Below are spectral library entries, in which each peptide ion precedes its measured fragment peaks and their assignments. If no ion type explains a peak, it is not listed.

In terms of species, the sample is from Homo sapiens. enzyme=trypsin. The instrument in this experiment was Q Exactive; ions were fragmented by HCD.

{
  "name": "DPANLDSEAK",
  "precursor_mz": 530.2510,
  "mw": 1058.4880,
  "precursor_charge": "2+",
  "peaks": {"129.10": [93, "y1-H2O"], "130.09": [40, "y1-NH3"], "147.11": [51, "y1"], "185.09": [52, "a2"], "201.12": [21, "y2-NH3"], "213.09": [38, "b2"], "218.15": [29, "y2"], "284.13": [23, "b3"], "434.23": [28, "y4"], "521.75": [25, "parent-NH3^2"], "549.26": [32, "y5"], "662.34": [32, "y6"], "776.38": [100, "y7"], "847.42": [54, "y8"]}
}
Assignment confidence: almost certain

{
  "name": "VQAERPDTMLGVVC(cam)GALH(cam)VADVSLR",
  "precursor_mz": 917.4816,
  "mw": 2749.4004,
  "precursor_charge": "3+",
  "peaks": {"175.12": [40, "y1"], "474.31": [77, "y4"], "477.26": [52, "y8^2"], "599.80": [59, "b11^2"], "649.34": [48, "b12^2"], "660.37": [79, "y6"], "664.33": [47, "b6-NH3"], "677.86": [26, "y12^2"], "759.44": [85, "y7"], "796.40": [44, "b7"], "899.47": [30, "b17^2"], "953.53": [100, "y8"], "996.50": [46, "b18^2"], "1028.50": [27, "b9"], "1066.60": [39, "y9"], "1137.65": [23, "y10"], "1139.06": [27, "b21^2"], "1194.66": [29, "y11"], "1198.59": [54, "b11"], "1297.67": [45, "b12"], "1354.70": [67, "y12"], "1396.73": [42, "b13"], "1453.76": [24, "y13"], "1454.77": [24, "y13+i"], "1797.90": [27, "b17"]}
}
Assignment confidence: highly likely